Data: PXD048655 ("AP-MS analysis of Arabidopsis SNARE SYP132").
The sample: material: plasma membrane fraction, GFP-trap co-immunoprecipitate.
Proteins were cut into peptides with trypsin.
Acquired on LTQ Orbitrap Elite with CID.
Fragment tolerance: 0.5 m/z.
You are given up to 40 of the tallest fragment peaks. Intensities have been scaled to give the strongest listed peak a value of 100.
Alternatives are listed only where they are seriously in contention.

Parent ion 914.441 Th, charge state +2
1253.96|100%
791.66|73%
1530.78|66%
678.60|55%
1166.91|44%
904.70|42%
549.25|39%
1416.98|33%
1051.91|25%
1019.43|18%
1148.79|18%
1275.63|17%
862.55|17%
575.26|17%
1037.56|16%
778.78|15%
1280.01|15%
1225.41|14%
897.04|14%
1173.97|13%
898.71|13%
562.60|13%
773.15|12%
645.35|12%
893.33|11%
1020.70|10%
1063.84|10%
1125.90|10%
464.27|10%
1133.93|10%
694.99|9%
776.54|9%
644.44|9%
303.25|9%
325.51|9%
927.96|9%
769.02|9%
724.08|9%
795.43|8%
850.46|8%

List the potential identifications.
SPINYSDFLLESASER
Chance of being right: 0.99

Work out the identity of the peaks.
| m/z | ion |
|---|---|
| 549.25 | y5 |
| 678.60 | y6 |
| 791.66 | y7 |
| 904.70 | y8 |
| 1051.91 | y9 |
| 1166.91 | y10 |
| 1253.96 | y11 |
| 1416.98 | y12 |
| 1530.78 | y13 |
| 1037.56 | b9 |
| 1280.01 | b11 |
| 1148.79 | y10-H2O |
| 644.44 | b6-H2O |
| 645.35 | b6-NH3 |
| 1020.70 | b9-NH3 |
| 1133.93 | b10-NH3 |
| 575.26 | y10-H2O^2 or b5 |

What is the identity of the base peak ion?
The signal at m/z 1253.96 is annotated y11: the last 11 residues (SDFLLESASER), charge 1+.

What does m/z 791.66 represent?
m/z 791.66 represents y7, namely the last 7 residues (LESASER), charge 1+.

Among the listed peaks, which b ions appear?
b9 and b11.